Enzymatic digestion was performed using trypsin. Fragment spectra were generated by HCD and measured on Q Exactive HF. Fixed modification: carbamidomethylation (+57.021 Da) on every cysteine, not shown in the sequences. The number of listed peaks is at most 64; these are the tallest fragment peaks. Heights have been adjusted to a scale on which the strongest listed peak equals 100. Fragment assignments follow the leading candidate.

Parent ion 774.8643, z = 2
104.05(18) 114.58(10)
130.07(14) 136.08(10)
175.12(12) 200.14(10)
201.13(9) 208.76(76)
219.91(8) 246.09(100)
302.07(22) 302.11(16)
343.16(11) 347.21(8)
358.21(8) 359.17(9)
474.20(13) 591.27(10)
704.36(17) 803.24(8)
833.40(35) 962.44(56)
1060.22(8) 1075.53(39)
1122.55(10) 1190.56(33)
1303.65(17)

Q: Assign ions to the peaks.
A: M immonium (104.05) | y1 (175.12) | b2 (246.09) | int(NLD) (343.16) | y3 (347.21) | b3 (359.17) | b4 (474.20) | y5 (591.27) | y6 (704.36) | y7 (833.40) | y8 (962.44) | y9 (1075.53) | y10 (1190.56) | y11 (1303.65)

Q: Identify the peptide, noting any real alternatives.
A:
#1 MNLDLEELEDTAR (confidence 99%)

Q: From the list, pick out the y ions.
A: y1, y3, y5, y6, y7, y8, y9, y10 and y11.